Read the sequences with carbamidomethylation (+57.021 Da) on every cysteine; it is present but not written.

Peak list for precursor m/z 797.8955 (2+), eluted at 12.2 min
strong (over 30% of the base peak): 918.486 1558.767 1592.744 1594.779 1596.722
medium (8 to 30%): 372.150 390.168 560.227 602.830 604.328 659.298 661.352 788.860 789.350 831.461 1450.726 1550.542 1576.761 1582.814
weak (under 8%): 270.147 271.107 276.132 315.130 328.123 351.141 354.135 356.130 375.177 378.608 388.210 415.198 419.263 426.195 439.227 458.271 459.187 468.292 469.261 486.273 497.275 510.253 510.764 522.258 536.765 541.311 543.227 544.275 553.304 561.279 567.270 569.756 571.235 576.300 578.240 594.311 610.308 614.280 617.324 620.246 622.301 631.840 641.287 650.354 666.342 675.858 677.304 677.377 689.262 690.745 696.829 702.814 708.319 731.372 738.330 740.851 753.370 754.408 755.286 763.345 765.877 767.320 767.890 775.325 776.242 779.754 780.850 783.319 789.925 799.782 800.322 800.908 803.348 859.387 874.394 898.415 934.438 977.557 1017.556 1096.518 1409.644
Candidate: GSTSGSTVSGIGGEGTLK
Estimated probability: 90%
Close rivals: n/a
Modified residues: none | Mass error: -5.1 ppm | Bonds covered: 8 of 17 | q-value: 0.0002 | Taxon: Akkermansia muciniphila | Neutral mass: 1593.776 Da | Residues whose order the peaks leave open: G1-S2, T3-S4, S6-T7, G10-I11, G13-K18
Assigned peaks: b4-H2O 315.130, b5-H2O 372.150, b5 390.168, b6-H2O 459.187, b7-H2O 560.227, b7 578.240, y13-H2O 2+ 594.311, y6 604.328, y14 2+ 631.840, b8-H2O 659.298, y7 661.352, y15-H2O 2+ 666.342, b8 677.304, b10-H2O 803.348, y9 831.461, y10 918.486, b11 934.438, y11 1017.556, y16 1450.726, parent 1594.779

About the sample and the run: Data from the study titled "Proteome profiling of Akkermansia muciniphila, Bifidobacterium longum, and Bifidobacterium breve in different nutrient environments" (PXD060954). The sample analysed here came from Akkermansia muciniphila ATCC BAA-835. Sample details: strain: ATCC BAA-835; treatment: monoculture; medium: BHI base medium; material: cell pellet; time: 24 h. Digestion was done with trypsin. The instrument in this experiment was timsTOF Pro.